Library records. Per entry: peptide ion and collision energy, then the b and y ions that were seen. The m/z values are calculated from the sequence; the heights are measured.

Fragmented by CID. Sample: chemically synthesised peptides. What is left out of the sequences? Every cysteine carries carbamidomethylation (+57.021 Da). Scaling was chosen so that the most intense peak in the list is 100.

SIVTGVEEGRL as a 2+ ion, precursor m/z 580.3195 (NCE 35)
201.123=13 <b2>;
288.203=3 <y2>;
300.192=13 <b3>;
345.224=11 <y3>;
401.239=14 <b4>;
430.727=3 <y8^2>;
458.261=6 <b5>;
474.267=12 <y4>;
480.261=49 <y9^2>;
514.772=100 <b10^2>;
536.803=3 <y10^2>;
557.329=21 <b6>;
603.310=36 <y5>;
686.372=6 <b7>;
702.378=14 <y6>;
759.400=35 <y7>;
815.415=6 <b8>;
860.447=50 <y8>;
872.436=3 <b9>;
959.516=29 <y9>;
1028.537=4 <b10>

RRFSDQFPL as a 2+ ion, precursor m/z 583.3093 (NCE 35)
229.155=74 <y2>;
274.159=1 <b4^2>;
313.210=14 <b2>;
331.672=60 <b5^2>;
376.223=8 <y3>;
395.701=27 <b6^2>;
460.278=5 <b3>;
469.236=92 <b7^2>;
504.282=31 <y4>;
505.259=5 <y8^2>;
517.762=57 <b8^2>;
547.310=8 <b4>;
619.309=1 <y5>;
662.337=100 <b5>;
790.395=7 <b6>;
937.464=32 <b7>;
1009.510=1 <y8>;
1034.517=2 <b8>

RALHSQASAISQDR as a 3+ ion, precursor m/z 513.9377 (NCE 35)
175.119=9 <y1>;
228.146=2 <b2>;
239.648=12 <b4^2>;
283.164=20 <b5^2>;
290.146=4 <y2>;
309.664=4 <y5^2>;
341.230=13 <b3>;
347.193=73 <b6^2>;
382.712=81 <b7^2>;
388.698=1 <y7^2>;
418.204=22 <y3>;
424.217=1 <y8^2>;
426.228=29 <b8^2>;
461.746=64 <b9^2>;
478.288=53 <b4>;
488.246=6 <y9^2>;
505.237=100 <y4>;
518.288=2 <b10^2>;
531.762=3 <y10^2>;
561.804=8 <b11^2>;
565.320=15 <b5>;
600.292=4 <y11^2>;
618.321=82 <y5>;
625.834=2 <b12^2>;
656.834=2 <y12^2>;
683.347=20 <b13^2>;
689.358=46 <y6>;
692.352=2 <y13^2>;
693.379=7 <b6>;
764.416=6 <b7>;
776.390=72 <y7>;
847.427=51 <y8>;
851.448=2 <b8>;
922.485=8 <b9>;
975.485=4 <y9>;
1035.569=2 <b10>;
1062.517=3 <y10>

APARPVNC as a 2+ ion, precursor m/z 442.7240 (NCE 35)
169.097=7 <b2>;
179.048=26 <y1>;
240.134=3 <b3>;
293.091=25 <y2>;
353.703=5 <b7^2>;
358.679=2 <y6^2>;
396.235=21 <b4>;
407.205=100 <y7^2>;
489.213=20 <y4>;
592.357=35 <b6>;
645.314=9 <y5>;
706.399=43 <b7>;
716.351=30 <y6>;
813.404=2 <y7>

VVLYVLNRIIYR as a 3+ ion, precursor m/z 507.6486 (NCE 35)
199.144=7 <b2>;
312.228=2 <b3>;
417.751=2 <y6^2>;
451.266=3 <y3>;
474.293=4 <y7^2>;
475.292=1 <b4>;
479.298=10 <b8^2>;
523.827=5 <y8^2>;
535.840=2 <b9^2>;
564.350=3 <y4>;
605.359=8 <y9^2>;
661.901=100 <y10^2>;
711.435=3 <y11^2>

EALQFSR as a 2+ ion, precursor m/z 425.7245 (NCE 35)
175.119=3 <y1>;
201.087=4 <b2>;
262.151=41 <y2>;
269.143=8 <y4^2>;
314.171=4 <b3>;
325.685=17 <y5^2>;
361.203=2 <y6^2>;
409.219=100 <y3>;
442.230=3 <b4>;
537.278=24 <y4>;
589.298=5 <b5>;
650.362=7 <y5>

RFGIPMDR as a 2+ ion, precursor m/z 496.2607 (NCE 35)
175.119=47 <y1>;
259.623=3 <y4^2>;
290.146=2 <y2>;
304.177=2 <b2>;
344.676=5 <y6^2>;
361.198=4 <b3>;
474.282=44 <b4>;
518.239=14 <y4>;
631.323=2 <y5>;
688.345=11 <y6>;
702.376=9 <b6>;
817.403=100 <b7>;
835.413=26 <y7>

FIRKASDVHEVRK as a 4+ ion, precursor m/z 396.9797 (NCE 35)
147.113=3 <y1>;
201.645=3 <y3^2>;
235.147=2 <b6^3>;
261.160=3 <b2>;
266.166=3 <y4^2>;
273.182=2 <b4^2>;
294.831=3 <y7^3>;
303.214=2 <y2>;
308.700=7 <b5^2>;
334.696=13 <y5^2>;
347.521=3 <y9^3>;
352.216=15 <b6^2>;
384.230=100 <y6^2>;
402.282=5 <y3>;
409.730=57 <b7^2>;
417.261=2 <b3>;
428.235=2 <b11^3>;
441.743=11 <y7^2>;
459.264=8 <b8^2>;
479.948=41 <y12^3>;
485.259=11 <y8^2>;
520.778=10 <y9^2>;
527.793=14 <b9^2>;
531.325=27 <y4>;
545.356=6 <b4>;
592.315=4 <b10^2>;
616.393=1 <b5>;
668.384=2 <y5>;
818.452=2 <b7>

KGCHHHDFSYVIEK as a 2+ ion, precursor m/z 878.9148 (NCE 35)
276.155=3 <y2>;
346.154=1 <b3>;
389.239=13 <y3>;
483.213=9 <b4>;
488.308=7 <y4>;
620.272=18 <b5>;
635.265=13 <b10^2>;
637.812=2 <y10^2>;
651.371=6 <y5>;
684.799=64 <b11^2>;
706.341=3 <y11^2>;
738.403=8 <y6>;
741.341=60 <b12^2>;
757.331=14 <b6>;
786.357=10 <y12^2>;
805.862=100 <b13^2>;
814.867=69 <y13^2>;
872.358=19 <b7>;
885.472=9 <y7>;
1000.499=15 <y8>;
1019.426=8 <b8>;
1106.458=4 <b9>;
1137.557=23 <y9>;
1269.522=7 <b10>;
1274.616=16 <y10>;
1368.590=22 <b11>;
1411.675=3 <y11>;
1481.674=13 <b12>;
1610.717=2 <b13>

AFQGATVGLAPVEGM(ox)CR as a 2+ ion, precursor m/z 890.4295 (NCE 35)
475.230=4 <b5>;
539.206=5 <y4>;
576.278=2 <b6>;
668.249=7 <y5>;
675.346=6 <b7>;
717.347=2 <y14^2>;
732.367=3 <b8>;
781.377=5 <y15^2>;
845.452=19 <b9>;
854.911=2 <y16^2>;
864.370=100 <y7>;
916.489=24 <b10>;
935.407=57 <y8>;
1048.491=12 <y9>;
1105.513=61 <y10>;
1112.610=3 <b12>;
1204.581=11 <y11>;
1241.652=3 <b13>;
1305.629=8 <y12>;
1376.666=1 <y13>;
1433.688=3 <y14>

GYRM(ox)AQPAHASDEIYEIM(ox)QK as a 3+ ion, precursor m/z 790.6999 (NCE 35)
275.171=4 <y2>;
332.670=4 <y5^2>;
422.207=19 <y3>;
446.211=12 <b8^2>;
514.740=73 <b9^2>;
535.291=27 <y4>;
550.259=65 <b10^2>;
593.775=15 <b11^2>;
595.266=8 <b5>;
651.288=38 <b12^2>;
664.333=27 <y5>;
715.810=65 <b13^2>;
723.324=54 <b6>;
740.343=77 <y12^2>;
772.352=100 <b14^2>;
775.861=8 <y13^2>;
824.388=42 <y14^2>;
827.397=62 <y6>;
853.883=35 <b15^2>;
891.414=46 <b8>;
918.404=77 <b16^2>;
940.481=27 <y7>;
974.947=50 <b17^2>;
997.453=4 <y17^2>;
1028.473=8 <b9>;
1048.464=19 <b18^2>;
1069.523=31 <y8>;
1075.504=12 <y18^2>;
1112.494=19 <b19^2>;
1184.550=15 <y9>;
1271.582=46 <y10>;
1342.620=35 <y11>

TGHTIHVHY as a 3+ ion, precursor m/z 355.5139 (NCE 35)
159.076=20 <b2>;
182.081=39 <y1>;
199.095=6 <b4^2>;
209.608=2 <y3^2>;
278.137=63 <y4^2>;
296.135=8 <b3>;
319.140=14 <y2>;
324.167=22 <b6^2>;
334.679=24 <y5^2>;
373.701=4 <b7^2>;
385.203=37 <y6^2>;
397.183=4 <b4>;
418.208=20 <y3>;
442.230=88 <b8^2>;
453.733=100 <y7^2>;
482.243=80 <y8^2>;
510.267=4 <b5>;
555.267=16 <y4>;
668.352=4 <y5>;
746.394=8 <b7>;
769.399=4 <y6>